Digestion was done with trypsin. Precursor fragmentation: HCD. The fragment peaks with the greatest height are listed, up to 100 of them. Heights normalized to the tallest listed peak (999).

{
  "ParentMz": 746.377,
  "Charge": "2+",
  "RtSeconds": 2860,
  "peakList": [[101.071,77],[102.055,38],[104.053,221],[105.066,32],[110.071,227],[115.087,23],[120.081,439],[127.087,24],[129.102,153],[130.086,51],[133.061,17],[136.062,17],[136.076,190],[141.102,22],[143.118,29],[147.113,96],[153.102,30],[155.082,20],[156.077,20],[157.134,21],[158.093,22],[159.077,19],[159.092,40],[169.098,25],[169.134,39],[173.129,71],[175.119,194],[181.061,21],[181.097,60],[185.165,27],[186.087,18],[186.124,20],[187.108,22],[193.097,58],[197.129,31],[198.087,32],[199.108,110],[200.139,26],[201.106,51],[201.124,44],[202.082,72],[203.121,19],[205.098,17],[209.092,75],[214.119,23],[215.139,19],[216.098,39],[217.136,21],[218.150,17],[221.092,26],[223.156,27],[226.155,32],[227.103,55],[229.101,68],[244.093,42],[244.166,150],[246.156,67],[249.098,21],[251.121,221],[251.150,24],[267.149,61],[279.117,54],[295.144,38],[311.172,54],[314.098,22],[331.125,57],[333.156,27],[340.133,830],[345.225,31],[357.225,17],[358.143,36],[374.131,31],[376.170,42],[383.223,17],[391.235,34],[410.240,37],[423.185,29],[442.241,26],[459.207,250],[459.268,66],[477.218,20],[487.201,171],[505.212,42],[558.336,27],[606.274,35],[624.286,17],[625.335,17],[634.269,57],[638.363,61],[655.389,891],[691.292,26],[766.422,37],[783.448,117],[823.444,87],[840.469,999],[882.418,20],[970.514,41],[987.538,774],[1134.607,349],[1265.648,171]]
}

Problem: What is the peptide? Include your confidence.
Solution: EPMFFGQPVNVAR (confidence 99%)

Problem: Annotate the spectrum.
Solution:
840.469	y8
655.389	y6
340.133	b3-18
987.538	y9
120.081	imm. F
1134.607	y10
251.121	internal MF-28
104.053	imm. M
175.119	y1
487.201	b4-18
1265.648	y11
783.448	y7
199.108	a2
823.444	y8-17
101.071	imm. Q
209.092	b2-18
229.101	internal PM
246.156	y2
459.268	y4
267.149	internal FF-28
638.363	y6-17
634.269	b5-18
227.103	b2
279.117	internal MF
311.172	internal PVN
201.106	internal PM-28
376.170	internal PMF
505.212	b4
970.514	y9-17
169.134	internal PV-28
102.055	a1
295.144	internal FF
766.422	y7-17
410.240	internal PVNV
358.143	b3
197.129	internal PV
345.225	y3
558.336	y5
333.156	internal FGQ
442.241	y4-17
691.292	b6-18
214.119	internal VN
158.093	y1-17
477.218	a4
186.124	internal VN-28
186.087	internal GQ
205.098	internal FG

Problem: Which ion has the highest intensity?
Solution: mz=840.469; ion=y8; description=the last 8 residues (GQPVNVAR), charge 1+

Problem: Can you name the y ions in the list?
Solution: y1, y2, y3, y4, y5, y6, y7, y8, y9, y10 and y11.

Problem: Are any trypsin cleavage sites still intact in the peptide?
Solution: None were missed.